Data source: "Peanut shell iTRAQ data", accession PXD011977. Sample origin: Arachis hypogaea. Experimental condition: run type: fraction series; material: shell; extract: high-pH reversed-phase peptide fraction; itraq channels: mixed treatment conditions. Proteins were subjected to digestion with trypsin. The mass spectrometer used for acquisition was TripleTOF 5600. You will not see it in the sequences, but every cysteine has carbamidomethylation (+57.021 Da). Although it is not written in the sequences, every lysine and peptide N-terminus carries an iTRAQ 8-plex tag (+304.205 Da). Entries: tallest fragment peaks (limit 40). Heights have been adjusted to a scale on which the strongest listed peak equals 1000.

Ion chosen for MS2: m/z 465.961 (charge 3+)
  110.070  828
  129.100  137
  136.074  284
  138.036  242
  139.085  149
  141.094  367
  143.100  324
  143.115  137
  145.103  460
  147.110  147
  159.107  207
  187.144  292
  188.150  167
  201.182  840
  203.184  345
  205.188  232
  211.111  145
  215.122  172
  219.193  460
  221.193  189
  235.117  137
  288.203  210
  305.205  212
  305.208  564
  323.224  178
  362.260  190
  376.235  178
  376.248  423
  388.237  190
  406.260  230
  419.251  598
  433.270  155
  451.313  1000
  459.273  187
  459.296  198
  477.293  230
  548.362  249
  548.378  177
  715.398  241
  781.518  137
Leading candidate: NVGASLVK
Conf.: 85%
Other candidates: none in contention
Modified residues: only the fixed ones
Formula: C48[13C]14H110N16[15N]2O17
Calculated mass: 1394.8707 Da
Explained intensity: 16%
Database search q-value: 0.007
Precursor neutral mass: 1394.861 Da
Fragment ions:
- 419.251: b1
- 451.313: y1
- 715.398: b5-H2O